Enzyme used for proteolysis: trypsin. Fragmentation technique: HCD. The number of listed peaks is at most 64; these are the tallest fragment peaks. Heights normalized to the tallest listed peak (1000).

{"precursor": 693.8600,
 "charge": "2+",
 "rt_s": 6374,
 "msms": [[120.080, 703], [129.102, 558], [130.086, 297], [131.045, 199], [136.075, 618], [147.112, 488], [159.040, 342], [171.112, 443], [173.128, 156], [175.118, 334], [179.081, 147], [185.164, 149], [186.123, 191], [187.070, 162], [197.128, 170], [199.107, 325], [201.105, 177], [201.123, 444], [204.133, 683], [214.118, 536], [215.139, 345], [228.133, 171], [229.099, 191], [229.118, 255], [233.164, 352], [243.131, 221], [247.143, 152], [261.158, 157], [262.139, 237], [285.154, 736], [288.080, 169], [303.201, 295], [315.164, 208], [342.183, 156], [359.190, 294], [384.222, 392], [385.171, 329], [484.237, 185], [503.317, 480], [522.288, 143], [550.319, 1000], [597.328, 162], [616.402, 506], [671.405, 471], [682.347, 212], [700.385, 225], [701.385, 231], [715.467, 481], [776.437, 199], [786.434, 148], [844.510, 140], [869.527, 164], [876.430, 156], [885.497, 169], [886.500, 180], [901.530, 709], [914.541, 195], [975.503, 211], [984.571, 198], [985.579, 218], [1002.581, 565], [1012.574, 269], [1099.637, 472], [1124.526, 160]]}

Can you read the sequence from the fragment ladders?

The neutral mass is 1385.705 Da for the 2+ precursor at m/z 693.8600.

The y ions, taken from the C-terminus, build up from water plus a proton (19.018):
y1 147.112: +128.094 = K
y2 204.133: +57.021 = G
y3 303.201: +99.068 = V
y5 503.317: +200.116 = maybe L/I + S, or T + V; order not shown
y6 616.402: +113.085 = L/I
y7 715.467: +99.065 = V
y8 844.510: +129.043 = E
y9 901.530: +57.020 = G
y10 1002.581: +101.051 = T
y11 1099.637: +97.056 = P
MH+ minus the last y ion: 287.08 = an unread stretch

With a proton (1.007) as the starting point, the b ladder from the N-terminus reads:
b1 159.040: +158.033 = D with the terminal +43.01
b2 288.080: +129.040 = E

Reading, N- to C-terminus: (carb)-DEPTGEVL(200.116 Da)VGK (unresolved stretches are given as masses). L = Leu or Ile.

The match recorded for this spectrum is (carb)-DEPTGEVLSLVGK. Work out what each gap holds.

200.116: SL, 200.116 by calculation
The peptide's calculated mass is 1385.704 Da.

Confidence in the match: good, 90%
Peak annotations:
* 129.10 = y1-H2O
* 130.09 = y1-NH3
* 131.05 = a1
* 147.11 = y1
* 159.04 = b1
* 186.12 = y2-H2O
* 204.13 = y2
* 288.08 = b2
* 303.20 = y3
* 385.17 = int EPTG
* 484.24 = int PTGEV
* 503.32 = y5
* 550.32 = y11++
* 616.40 = y6
* 715.47 = y7
* 844.51 = y8
* 901.53 = y9
* 984.57 = y10-H2O
* 985.58 = y10-H2O M+1
* 1002.58 = y10
* 1099.64 = y11